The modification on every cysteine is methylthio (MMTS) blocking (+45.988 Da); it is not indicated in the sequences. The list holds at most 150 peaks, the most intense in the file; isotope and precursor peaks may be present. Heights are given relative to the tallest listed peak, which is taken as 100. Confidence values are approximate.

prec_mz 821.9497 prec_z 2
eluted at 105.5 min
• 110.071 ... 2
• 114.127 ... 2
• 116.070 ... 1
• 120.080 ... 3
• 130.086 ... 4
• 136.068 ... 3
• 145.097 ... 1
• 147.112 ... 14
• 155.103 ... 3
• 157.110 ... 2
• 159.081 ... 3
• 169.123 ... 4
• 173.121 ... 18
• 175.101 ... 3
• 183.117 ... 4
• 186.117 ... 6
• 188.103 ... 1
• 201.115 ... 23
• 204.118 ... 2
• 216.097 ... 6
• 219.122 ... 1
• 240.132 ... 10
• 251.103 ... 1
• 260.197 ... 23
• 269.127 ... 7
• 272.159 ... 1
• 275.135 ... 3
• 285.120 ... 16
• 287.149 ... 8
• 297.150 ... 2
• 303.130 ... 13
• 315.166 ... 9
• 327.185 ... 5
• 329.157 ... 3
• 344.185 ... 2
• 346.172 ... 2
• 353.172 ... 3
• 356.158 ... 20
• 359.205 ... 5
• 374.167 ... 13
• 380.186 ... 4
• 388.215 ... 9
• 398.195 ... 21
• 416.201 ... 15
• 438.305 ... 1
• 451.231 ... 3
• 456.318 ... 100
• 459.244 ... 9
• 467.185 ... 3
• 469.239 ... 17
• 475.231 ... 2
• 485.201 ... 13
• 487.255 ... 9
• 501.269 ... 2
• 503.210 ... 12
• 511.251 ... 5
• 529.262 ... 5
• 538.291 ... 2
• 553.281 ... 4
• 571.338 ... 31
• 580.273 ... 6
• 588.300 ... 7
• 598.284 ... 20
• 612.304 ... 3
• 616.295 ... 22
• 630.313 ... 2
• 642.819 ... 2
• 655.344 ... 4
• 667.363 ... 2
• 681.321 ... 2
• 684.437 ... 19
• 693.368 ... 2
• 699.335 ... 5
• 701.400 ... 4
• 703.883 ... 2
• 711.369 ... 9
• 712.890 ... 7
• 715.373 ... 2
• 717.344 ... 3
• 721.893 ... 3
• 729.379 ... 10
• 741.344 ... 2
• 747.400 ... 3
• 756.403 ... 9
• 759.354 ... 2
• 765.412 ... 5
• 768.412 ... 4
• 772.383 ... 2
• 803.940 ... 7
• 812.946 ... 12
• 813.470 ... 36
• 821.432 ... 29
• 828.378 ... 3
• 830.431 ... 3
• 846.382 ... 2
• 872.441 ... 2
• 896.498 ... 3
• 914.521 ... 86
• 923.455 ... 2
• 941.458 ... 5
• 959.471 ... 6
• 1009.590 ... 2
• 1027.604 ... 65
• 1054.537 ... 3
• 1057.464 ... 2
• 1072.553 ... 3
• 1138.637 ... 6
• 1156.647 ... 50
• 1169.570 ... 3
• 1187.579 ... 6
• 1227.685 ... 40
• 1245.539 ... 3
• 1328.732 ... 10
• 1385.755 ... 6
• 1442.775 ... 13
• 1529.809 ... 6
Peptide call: LSGGTAELTQ(+0.98)IDPVLK, confident
Formula: C72H123N17O26 | Error: +1.4 ppm | Share of listed intensity explained: 62% | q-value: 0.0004 | Residues the ladder does not order: P13-V14
What each peak is:
- y1-NH3, 130.086
- y1, 147.112
- internal-GGT, 216.097
- b3-H2O, 240.132
- y2, 260.197
- internal-SGGT, 303.130
- b4, 315.166
- internal-ELT, 344.185
- y4-H2O, 438.305
- y4, 456.318
- b6-H2O, 469.239
- b6, 487.255
- a7, 588.300
- b7-H2O, 598.284
- b7, 616.295
- y6, 684.437
- b8-H2O, 711.369
- y14-H2O²⁺, 712.890
- y14²⁺, 721.893
- b8, 729.379
- y15-H2O²⁺, 756.403
- y15²⁺, 765.412
- p-H2O²⁺, 812.946
- y7, 813.470
- b9, 830.431
- y8, 914.521
- b10-H2O, 941.458
- b10, 959.471
- y9-H2O, 1009.590
- y9, 1027.604
- b11-H2O, 1054.537
- b11, 1072.553
- y10-H2O, 1138.637
- y10, 1156.647
- b12-H2O, 1169.570
- b12, 1187.579
- y11, 1227.685
- y12, 1328.732
- y13, 1385.755
- y14, 1442.775
- y15, 1529.809

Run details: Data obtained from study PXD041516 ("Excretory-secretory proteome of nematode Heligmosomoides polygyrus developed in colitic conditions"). The material is from Heligmosomoides polygyrus bakeri. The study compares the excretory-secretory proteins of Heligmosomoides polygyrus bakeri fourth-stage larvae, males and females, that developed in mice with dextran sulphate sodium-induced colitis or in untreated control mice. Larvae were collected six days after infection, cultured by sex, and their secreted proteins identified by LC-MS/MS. The sample: material: excretory-secretory products; time: L4 stage (6 days post infection). The sample was digested using trypsin. Mass spectrometer: LTQ Orbitrap Elite.